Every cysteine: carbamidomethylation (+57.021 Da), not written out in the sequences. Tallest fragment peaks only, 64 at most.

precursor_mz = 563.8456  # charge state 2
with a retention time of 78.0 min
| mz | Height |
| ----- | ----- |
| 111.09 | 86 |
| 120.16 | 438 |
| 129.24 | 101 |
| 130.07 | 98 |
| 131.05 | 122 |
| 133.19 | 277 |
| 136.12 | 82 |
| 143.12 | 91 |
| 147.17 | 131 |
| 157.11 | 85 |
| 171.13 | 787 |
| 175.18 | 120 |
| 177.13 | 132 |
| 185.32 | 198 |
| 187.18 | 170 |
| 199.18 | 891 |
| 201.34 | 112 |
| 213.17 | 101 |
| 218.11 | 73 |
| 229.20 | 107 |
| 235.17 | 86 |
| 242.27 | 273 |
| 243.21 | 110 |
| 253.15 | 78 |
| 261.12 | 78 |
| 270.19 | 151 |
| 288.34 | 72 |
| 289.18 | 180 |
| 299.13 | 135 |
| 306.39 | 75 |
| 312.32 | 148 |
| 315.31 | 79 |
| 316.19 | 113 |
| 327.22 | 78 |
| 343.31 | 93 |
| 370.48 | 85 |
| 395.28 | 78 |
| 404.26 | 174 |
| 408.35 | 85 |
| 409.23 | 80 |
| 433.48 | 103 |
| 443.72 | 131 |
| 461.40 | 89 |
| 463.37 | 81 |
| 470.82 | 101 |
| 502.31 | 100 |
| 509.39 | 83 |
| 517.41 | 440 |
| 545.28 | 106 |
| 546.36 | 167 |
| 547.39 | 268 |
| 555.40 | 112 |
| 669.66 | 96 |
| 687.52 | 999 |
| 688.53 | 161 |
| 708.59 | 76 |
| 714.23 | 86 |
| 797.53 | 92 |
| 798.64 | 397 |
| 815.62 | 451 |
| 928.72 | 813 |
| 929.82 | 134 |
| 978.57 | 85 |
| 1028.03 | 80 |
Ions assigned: {"129.24": "y1-18", "147.17": "y1", "171.13": "a2", "199.18": "b2", "218.11": "y2", "289.18": "y3", "312.32": "b3", "404.26": "y4", "408.35": "y8(2+)", "517.41": "y5", "687.52": "y7", "688.53": "y7+i", "797.53": "y8-18", "815.62": "y8", "928.72": "y9", "929.82": "y9+i"}
Likeliest peptide: VVLQGILDAAK, 99%
Modified residues: none | Formula: C51H91N13O15 | Theoretical neutral mass: 1125.6758 Da | Precursor error: +0.8 ppm | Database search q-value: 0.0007 | Species: Deinococcus radiodurans

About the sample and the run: The sample was digested using trypsin. The experiment used HCD for fragmentation. Fragments were measured at unit resolution, so match them within 0.5 m/z.